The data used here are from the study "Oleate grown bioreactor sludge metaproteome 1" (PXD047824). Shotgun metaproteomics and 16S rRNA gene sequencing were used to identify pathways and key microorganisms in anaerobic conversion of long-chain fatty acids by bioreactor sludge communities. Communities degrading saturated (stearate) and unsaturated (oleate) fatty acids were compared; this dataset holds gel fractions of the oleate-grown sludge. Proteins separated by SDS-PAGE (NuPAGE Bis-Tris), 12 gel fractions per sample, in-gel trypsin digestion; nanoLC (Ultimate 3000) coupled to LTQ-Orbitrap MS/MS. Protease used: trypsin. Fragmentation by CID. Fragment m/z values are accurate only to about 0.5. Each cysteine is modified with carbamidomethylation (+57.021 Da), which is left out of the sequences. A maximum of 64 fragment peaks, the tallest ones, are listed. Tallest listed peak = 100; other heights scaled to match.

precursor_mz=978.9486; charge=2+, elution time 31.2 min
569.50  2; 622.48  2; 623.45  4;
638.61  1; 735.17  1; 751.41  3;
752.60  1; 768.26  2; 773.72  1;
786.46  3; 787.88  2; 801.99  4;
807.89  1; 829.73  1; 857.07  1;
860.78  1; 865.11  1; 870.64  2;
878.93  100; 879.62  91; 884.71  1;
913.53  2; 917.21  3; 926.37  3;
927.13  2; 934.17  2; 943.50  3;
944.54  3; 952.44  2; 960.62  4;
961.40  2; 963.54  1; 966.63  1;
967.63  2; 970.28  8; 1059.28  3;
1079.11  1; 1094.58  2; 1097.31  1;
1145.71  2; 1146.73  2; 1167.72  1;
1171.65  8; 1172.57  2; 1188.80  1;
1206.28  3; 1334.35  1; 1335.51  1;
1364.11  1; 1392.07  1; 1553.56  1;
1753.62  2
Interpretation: LSPGPGNYPVYGCFEDGK, 0.90
Mods: only the fixed ones | Precursor mass error: +5.3 ppm | Intensity explained: 44% | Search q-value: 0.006 | Measured neutral mass: 1955.883 Da
Ions assigned: 878.93 is y16²⁺, 970.28 is prec-H2O²⁺, 1171.65 is y10, 623.45 is b7, 801.99 is y14²⁺, 786.46 is b8, 1172.57 is y10 iso1, 1145.71 is b11